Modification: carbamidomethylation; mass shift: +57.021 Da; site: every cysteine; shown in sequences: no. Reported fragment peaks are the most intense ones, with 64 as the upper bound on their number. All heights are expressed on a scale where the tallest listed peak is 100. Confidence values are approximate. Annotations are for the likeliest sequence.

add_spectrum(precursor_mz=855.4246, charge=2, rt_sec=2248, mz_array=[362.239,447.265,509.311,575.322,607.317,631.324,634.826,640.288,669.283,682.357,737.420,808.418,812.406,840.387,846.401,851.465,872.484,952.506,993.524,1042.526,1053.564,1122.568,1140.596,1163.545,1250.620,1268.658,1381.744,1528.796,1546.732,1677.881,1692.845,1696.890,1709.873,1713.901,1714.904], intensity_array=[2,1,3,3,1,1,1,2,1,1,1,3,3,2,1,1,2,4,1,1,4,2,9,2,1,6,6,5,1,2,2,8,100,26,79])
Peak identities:
b11: 1163.545
y8: 872.484
Potential peptides:
  AGWDTHGLPVELGTEK: tentative, 60%
Measured neutral mass: 1708.835 Da

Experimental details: Species sampled: Flavobacterium johnsoniae. Enzymatic digestion was performed using trypsin. Instrument of acquisition: timsTOF Pro.